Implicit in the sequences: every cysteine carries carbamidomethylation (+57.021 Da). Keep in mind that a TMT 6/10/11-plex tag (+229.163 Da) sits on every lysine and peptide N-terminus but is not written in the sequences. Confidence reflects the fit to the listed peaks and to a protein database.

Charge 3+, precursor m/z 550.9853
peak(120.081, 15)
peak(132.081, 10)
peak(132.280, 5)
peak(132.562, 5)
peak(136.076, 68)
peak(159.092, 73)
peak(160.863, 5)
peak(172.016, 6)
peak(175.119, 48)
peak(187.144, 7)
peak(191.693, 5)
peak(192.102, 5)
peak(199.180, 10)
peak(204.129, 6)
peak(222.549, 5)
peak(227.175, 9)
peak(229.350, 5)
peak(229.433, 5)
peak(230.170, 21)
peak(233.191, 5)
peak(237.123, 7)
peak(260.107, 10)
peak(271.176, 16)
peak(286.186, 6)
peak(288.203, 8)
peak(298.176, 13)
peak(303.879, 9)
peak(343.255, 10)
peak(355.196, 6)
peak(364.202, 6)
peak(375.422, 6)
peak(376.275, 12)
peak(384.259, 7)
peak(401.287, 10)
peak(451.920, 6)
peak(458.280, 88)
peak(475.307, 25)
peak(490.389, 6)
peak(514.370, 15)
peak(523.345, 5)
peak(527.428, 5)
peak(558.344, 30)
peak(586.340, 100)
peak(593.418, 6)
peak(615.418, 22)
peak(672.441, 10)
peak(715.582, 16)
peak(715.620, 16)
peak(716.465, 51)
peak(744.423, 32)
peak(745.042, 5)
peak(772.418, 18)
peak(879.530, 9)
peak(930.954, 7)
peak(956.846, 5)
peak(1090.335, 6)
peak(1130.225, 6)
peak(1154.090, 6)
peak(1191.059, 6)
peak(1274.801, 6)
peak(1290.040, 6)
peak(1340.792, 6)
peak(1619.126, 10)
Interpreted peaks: 136.076 (Y immonium), 159.092 (W immonium), 175.119 (y1), 199.180 (IL-CO internal), 227.175 (IL internal), 230.170 (tag ion), 271.176 (y2-NH3), 288.203 (y2), 343.255 (b1), 384.259 (y3-NH3), 401.287 (y3), 458.280 (b2), 514.370 (y4), 558.344 (a3), 586.340 (b3), 615.418 (y5), 716.465 (y6), 744.423 (a4), 772.418 (b4), 879.530 (y7)
Best match: LDQWYTTILLR, secure
Mods: only the fixed ones; Elemental formula: C75[13C]4H124N17[15N]O20; Monoisotopic mass: 1649.9344 Da; Precursor mass error: -0.2 ppm; Bonds covered: 10 of 10; Precursor neutral mass: 1649.934 Da; Order not fixed by the main ion series: none

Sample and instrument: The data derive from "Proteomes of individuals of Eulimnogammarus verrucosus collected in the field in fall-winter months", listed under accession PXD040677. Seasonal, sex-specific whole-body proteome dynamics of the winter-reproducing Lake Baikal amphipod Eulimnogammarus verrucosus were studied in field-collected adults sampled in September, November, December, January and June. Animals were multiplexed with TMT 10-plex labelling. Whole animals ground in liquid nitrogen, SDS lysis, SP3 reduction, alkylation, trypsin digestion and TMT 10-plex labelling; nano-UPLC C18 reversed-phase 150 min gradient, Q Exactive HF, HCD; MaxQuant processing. Sample conditions: organism: Eulimnogammarus verrucosus; material: whole body; setting: lake littoral, field collected. Digestion: trypsin. The data come from Q Exactive HF. Peaks come from MaxQuant's processed lists, in which most multiply charged fragments are given as 1+.